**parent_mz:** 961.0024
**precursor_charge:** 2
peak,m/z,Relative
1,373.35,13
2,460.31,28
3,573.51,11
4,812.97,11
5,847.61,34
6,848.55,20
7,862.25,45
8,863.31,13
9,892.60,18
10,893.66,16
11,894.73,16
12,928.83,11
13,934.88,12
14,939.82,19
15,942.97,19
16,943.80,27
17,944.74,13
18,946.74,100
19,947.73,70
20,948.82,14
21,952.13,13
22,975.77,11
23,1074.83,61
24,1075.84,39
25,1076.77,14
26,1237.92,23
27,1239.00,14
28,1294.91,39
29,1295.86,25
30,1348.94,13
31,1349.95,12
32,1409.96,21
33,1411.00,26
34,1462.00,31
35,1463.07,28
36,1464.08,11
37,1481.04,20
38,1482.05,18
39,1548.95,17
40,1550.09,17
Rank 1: VVLEADGYQPYLLSPEK [0.99]
Molecular formula: C89H137N19O28
Monoisotopic mass: 1919.9880 Da
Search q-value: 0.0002
Labelled peaks: 373.35: y3; 573.51: y5; 946.74: y8; 1074.83: y9; 1237.92: y10; 1294.91: y11; 1409.96: y12; 1481.04: y13; 862.25: y15 2+; 847.61: b8; 975.77: b9; 1348.94: b12; 1462.00: b13; 1548.95: b14; 952.13: prec-H2O 2+; 848.55: b8 isotope; 947.73: y8 isotope; 1075.84: y9 isotope; 1239.00: y10 isotope; 1295.86: y11 isotope; 1349.95: b12 isotope; 1463.07: b13 isotope; 1482.05: y13 isotope; 1550.09: b14 isotope

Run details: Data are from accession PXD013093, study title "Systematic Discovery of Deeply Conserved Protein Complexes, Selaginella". Material from Selaginella moellendorffii was analysed. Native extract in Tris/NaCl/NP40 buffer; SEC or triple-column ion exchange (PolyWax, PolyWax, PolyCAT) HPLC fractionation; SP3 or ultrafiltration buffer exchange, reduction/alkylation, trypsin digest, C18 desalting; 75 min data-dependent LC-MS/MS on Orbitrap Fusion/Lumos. Sample details: run type: fraction series; material: green tissue; extract: native protein extract, size exclusion chromatography; fraction: SEC fraction 05. Cleavage enzyme: trypsin. Spectrometer: Orbitrap Fusion Lumos. Fragments were measured at unit resolution, so match them within 0.5 m/z.